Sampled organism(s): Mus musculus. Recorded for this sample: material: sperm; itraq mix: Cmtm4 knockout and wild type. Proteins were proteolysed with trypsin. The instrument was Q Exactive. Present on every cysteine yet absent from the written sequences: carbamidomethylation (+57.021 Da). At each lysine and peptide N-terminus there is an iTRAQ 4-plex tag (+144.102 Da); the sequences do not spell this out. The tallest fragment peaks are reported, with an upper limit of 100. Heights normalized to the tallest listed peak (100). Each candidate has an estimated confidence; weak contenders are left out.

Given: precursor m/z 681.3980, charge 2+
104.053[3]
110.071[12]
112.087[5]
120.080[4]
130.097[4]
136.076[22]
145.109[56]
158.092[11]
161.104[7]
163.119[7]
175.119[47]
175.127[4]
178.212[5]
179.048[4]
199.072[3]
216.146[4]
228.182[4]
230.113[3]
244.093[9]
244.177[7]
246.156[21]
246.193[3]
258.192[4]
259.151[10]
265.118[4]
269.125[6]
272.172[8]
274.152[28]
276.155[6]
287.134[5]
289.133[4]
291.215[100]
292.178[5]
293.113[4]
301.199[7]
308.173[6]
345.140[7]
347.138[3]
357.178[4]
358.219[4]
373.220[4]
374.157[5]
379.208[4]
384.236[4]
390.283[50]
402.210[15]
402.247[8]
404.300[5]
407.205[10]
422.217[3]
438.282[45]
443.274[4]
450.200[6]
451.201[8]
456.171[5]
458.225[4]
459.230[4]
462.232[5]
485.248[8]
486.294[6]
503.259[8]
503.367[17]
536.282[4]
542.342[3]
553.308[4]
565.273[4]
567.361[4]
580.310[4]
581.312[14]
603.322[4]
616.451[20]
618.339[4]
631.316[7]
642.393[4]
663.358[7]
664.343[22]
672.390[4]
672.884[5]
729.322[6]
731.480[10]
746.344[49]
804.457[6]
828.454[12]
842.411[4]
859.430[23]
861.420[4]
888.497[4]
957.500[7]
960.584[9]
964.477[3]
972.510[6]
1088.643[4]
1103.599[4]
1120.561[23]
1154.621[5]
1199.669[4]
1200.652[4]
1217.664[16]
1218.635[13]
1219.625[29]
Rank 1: EQTQDLIVK (secure)
Elemental formula: C54[13C]6H104N14[15N]2O19
Theoretical neutral mass: 1360.7806 Da
Bond coverage: 8 of 8
Source protein: Conserved oligomeric Golgi complex subunit 6 (Cog6, Q8R3I3)
Taxon: Mus musculus
Measured neutral mass: 1360.781 Da
Stretches of unproven order: none
Fragment matches: cleaved tag = 145.109; a1 = 246.156; b1 = 274.152; y1 = 291.215; internal TQD = 345.140; internal QDL = 357.178; y2 = 390.283; b2 = 402.210; internal TQDL = 458.225; b3-H2O = 485.248; b3 = 503.259; y3 = 503.367; a4 = 603.322; y4 = 616.451; b4 = 631.316; prec-H2O(2+) = 672.390; prec-NH3(2+) = 672.884; b5-NH3 = 729.322; y5 = 731.480; b5 = 746.344; b6 = 859.430; y7 = 960.584; b7 = 972.510; y8 = 1088.643